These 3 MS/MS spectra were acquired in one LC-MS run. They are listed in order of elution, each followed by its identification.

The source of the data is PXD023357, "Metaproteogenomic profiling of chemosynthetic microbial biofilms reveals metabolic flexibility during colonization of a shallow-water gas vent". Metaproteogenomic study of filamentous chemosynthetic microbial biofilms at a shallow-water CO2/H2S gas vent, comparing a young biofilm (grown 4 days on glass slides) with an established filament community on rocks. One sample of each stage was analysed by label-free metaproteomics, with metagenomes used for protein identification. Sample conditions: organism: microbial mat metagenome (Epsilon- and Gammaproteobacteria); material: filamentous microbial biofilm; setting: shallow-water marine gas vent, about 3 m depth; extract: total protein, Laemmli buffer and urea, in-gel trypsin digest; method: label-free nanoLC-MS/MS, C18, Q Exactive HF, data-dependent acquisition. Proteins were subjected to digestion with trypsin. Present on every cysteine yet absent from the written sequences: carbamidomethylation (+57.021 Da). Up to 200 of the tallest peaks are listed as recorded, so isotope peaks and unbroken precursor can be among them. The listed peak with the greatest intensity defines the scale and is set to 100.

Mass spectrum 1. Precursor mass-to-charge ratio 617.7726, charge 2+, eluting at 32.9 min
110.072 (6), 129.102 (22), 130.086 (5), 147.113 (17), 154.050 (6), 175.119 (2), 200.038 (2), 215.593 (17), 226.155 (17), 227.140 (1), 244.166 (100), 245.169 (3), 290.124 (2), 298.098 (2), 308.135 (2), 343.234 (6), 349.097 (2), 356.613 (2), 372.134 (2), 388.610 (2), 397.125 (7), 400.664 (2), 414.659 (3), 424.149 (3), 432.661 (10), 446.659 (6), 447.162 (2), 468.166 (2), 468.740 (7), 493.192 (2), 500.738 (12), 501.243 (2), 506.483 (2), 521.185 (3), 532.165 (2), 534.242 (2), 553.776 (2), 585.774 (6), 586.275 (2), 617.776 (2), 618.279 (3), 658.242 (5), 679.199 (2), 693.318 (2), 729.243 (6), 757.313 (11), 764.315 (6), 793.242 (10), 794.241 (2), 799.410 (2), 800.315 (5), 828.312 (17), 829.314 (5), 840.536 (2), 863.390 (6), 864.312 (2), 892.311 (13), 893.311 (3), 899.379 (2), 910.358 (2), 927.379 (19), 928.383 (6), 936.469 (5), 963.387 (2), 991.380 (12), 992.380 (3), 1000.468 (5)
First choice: SM[Oxidation]HCM[Oxidation]NVVPK
Reliability: confident, 99%
Mods: oxidation on M2 and oxidation on M5
Mass error: +0.2 ppm
Bonds covered: 8 of 9
Annotation: 110.072 imm H; 129.102 y1-H2O; 130.086 y1-NH3; 147.113 y1; 226.155 y2-H2O; 227.140 y2-NH3; 244.166 y2; 245.169 y2 13C; 298.098 HC internal; 308.135 b3-CH4SO; 343.234 y3; 372.134 b3; 388.610 b6-NH3++; 397.125 b6++; 446.659 b7++; 447.162 b7++ 13C; 468.166 b4-CH4SO; 468.740 y8-CH4SO++; 500.738 y8++; 501.243 y8++ 13C; 521.185 CM[Oxidation]NV internal; 532.165 b4; 585.774 p-CH4SO++; 586.275 p-CH4SO++ 13C; 617.776 p++; 618.279 p++ 13C; 679.199 b5; 729.243 b6-CH4SO; 793.242 b6; 794.241 b6 13C; 799.410 y7-CH4SO; 828.312 b7-CH4SO; 829.314 b7-CH4SO 13C; 864.312 a7; 892.311 b7; 893.311 b7 13C; 927.379 b8-CH4SO; 928.383 b8-CH4SO 13C; 936.469 y8-CH4SO; 963.387 a8; 991.380 b8; 992.380 b8 13C; 1000.468 y8

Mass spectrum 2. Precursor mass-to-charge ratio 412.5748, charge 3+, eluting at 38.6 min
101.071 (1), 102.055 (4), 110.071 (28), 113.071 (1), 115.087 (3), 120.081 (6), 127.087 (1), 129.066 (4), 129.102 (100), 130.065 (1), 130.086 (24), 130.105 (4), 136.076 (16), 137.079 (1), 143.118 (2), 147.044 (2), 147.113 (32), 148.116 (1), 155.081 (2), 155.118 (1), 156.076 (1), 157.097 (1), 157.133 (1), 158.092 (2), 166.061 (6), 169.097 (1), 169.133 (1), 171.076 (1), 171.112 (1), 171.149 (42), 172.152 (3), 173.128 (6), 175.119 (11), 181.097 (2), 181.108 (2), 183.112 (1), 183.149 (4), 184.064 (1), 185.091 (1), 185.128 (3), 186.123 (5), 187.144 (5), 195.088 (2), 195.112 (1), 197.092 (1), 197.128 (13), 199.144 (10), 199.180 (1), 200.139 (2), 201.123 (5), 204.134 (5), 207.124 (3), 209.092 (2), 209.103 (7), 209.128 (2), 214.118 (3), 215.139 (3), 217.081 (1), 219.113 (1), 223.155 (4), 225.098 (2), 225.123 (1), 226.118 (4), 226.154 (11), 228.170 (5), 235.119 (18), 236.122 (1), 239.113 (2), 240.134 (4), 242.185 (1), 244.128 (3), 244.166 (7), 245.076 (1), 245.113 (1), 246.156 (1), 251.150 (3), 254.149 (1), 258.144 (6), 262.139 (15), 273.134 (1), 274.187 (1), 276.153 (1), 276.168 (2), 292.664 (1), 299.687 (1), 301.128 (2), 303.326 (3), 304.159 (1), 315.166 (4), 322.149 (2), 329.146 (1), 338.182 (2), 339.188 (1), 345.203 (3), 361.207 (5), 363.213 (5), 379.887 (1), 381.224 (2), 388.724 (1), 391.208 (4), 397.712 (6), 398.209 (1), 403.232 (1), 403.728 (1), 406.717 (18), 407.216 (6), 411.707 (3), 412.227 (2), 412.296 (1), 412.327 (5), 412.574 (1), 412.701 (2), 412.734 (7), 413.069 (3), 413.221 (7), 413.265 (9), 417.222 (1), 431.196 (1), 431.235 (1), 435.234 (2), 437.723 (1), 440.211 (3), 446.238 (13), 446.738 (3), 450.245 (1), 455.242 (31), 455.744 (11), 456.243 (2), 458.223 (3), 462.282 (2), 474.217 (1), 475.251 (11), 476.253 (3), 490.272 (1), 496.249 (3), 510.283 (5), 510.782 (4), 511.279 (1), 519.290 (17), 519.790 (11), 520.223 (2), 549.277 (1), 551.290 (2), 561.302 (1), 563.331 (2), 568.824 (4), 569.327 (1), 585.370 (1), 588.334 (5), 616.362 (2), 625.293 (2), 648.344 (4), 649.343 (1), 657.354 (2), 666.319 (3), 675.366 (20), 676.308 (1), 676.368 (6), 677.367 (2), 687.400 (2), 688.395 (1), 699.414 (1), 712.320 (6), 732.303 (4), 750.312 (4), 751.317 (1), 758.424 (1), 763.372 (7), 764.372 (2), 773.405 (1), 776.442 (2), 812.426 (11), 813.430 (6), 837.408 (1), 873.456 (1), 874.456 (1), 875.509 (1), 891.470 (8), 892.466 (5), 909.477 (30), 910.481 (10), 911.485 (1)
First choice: VVKPHSINVDK
Reliability: confident, 99%
Mods: none
Mass error: -0.6 ppm
Bonds covered: 10 of 10
Annotation: 110.071 imm H; 129.102 y1-H2O; 130.086 y1-NH3; 130.105 y1-H2O 13C; 147.113 y1; 148.116 y1 13C; 155.118 b3-H2O++; 171.149 a2; 172.152 a2 13C; 173.128 SI-CO internal; 181.108 y3++; 183.112 SI-H2O internal; 186.123 NV-CO internal; 199.144 b2; 201.123 SI internal; 204.134 b4-NH3++; 207.124 PH-CO internal; 214.118 NV internal; 225.098 HS internal; 226.154 KP internal; 228.170 VK internal; 235.119 PH internal; 236.122 PH internal 13C; 244.128 y2-H2O; 245.113 y2-NH3; 262.139 y2; 315.166 SIN internal; 322.149 PHS internal; 329.146 NVD internal; 338.182 HSI internal; 361.207 y3; 363.213 KPH internal; 397.712 y7-H2O++; 406.717 y7++; 407.216 y7++ 13C; 412.574 p+++; 435.234 PHSI internal; 446.238 y8-H2O++; 446.738 y8-H2O++ 13C; 450.245 KPHS internal; 455.242 y8++; 455.744 y8++ 13C; 456.243 y8++ 13C2; 458.223 y4-NH3; 462.282 VKPH internal; 475.251 y4; 476.253 y4 13C; 510.283 y9-H2O++; 510.782 y9-H2O++ 13C; 519.290 y9++; 519.790 y9++ 13C; 549.277 PHSIN internal; 568.824 y10++; 569.327 y10++ 13C; 588.334 y5; 648.344 PHSINV internal; 649.343 PHSINV internal 13C; 657.354 y6-H2O; 675.366 y6; 676.368 y6 13C; 677.367 y6 13C2; 812.426 y7; 813.430 y7 13C; 875.509 b8; 891.470 y8-H2O; 892.466 y8-H2O 13C; 909.477 y8; 910.481 y8 13C; 911.485 y8 13C2

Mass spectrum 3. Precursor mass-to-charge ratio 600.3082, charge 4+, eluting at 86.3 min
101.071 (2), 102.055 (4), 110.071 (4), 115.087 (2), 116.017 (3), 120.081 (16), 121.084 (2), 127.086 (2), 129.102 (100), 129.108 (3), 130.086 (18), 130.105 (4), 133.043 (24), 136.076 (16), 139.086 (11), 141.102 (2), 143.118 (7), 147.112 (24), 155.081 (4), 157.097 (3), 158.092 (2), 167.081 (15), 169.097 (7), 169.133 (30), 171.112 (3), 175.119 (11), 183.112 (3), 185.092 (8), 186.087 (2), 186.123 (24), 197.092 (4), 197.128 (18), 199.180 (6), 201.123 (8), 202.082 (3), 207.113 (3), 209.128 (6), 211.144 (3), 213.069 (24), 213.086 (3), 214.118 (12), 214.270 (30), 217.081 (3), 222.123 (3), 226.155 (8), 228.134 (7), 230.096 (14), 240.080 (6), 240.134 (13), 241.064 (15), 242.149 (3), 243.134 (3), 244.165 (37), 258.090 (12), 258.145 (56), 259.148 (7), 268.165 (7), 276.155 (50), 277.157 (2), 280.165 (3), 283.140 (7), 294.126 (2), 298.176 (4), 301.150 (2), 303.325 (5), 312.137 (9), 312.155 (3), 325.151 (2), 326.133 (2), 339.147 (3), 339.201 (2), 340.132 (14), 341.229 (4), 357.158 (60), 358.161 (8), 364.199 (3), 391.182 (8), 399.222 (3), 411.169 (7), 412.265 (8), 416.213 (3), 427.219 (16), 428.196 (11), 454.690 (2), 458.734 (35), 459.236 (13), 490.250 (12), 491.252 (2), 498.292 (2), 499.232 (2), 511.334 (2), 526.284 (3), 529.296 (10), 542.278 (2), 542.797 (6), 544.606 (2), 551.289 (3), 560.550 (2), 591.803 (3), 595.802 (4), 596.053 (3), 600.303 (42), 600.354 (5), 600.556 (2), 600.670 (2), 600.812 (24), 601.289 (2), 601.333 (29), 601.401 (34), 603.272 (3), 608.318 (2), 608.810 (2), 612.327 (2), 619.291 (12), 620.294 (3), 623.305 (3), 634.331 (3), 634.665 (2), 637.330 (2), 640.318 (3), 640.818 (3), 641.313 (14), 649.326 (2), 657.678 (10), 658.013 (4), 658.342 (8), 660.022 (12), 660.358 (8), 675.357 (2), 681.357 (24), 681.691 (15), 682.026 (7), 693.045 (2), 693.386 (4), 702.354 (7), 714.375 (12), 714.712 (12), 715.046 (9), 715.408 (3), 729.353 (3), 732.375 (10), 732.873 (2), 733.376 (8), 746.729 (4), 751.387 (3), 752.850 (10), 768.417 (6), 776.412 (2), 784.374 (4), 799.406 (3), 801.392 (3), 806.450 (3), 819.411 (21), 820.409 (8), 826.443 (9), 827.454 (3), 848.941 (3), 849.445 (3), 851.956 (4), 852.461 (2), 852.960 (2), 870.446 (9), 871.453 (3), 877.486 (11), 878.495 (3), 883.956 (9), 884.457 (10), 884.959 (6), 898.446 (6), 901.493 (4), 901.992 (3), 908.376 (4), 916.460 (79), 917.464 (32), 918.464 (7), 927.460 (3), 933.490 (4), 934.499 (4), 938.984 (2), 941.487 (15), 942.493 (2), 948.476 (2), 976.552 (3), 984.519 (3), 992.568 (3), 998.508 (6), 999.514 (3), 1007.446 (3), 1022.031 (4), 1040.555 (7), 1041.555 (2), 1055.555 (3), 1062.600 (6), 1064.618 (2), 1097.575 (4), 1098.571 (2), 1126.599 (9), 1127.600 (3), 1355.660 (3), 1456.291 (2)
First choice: CPVAAIRPAM[Oxidation]VDGKPSLEVDEK
Reliability: confident, 99%
Mods: oxidation on M10
Mass error: +0.2 ppm
Bonds covered: 17 of 21
Annotation: 102.055 imm E; 129.102 y1-H2O; 130.086 y1-NH3; 130.105 y1-H2O 13C; 133.043 a1; 141.102 PA-CO internal; 143.118 VA-CO internal; 147.112 y1; 157.097 PS-CO internal; 167.081 PS-H2O internal; 169.097 PA internal; 169.133 PV-CO internal; 171.112 VA internal; 183.112 SL-H2O internal; 185.092 PS internal; 186.123 GK internal; 197.128 PV internal; 201.123 SL internal; 226.155 KP internal; 230.096 a2; 240.080 b2-H2O; 242.149 VAA internal; 243.134 LE internal; 258.090 b2; 258.145 y2-H2O; 259.148 y2-H2O 13C; 268.165 PVA internal; 276.155 y2; 277.157 y2 13C; 280.165 PSL-H2O internal; 298.176 PSL internal; 301.150 DGK internal; 339.147 b3-H2O; 339.201 PVAA internal; 341.229 AIR internal; 357.158 b3; 358.161 b3 13C; 391.182 y3; 412.265 AAIR internal; 427.219 PSLE internal; 428.196 b4; 458.734 y8++; 459.236 y8++ 13C; 490.250 y4; 491.252 y4 13C; 499.232 b5; 526.284 PSLEV internal; 542.278 b10++; 551.289 y10++; 591.803 b11++; 595.802 p-H2O++++; 596.053 p-NH3++++; 600.303 p++++; 600.556 p++++ 13C; 608.810 y11++; 619.291 y5; 620.294 y5 13C; 640.318 b12-H2O++; 640.818 b12-H2O++ 13C; 641.313 PSLEVD internal; 649.326 b12++; 657.678 y18+++; 658.013 y18+++ 13C; 658.342 y12++; 681.357 y19+++; 681.691 y19+++ 13C; 682.026 y19+++ 13C2; 714.375 y20+++; 714.712 y20+++ 13C; 715.046 y20+++ 13C2; 732.375 y6; 733.376 y6 13C; 746.729 y21+++; 751.387 b7-NH3; 768.417 b7; 801.392 y7-H2O; 819.411 y7; 820.409 y7 13C; 898.446 y8-H2O; 916.460 y8; 917.464 y8 13C; 918.464 y8 13C2; 941.487 y17-H2O++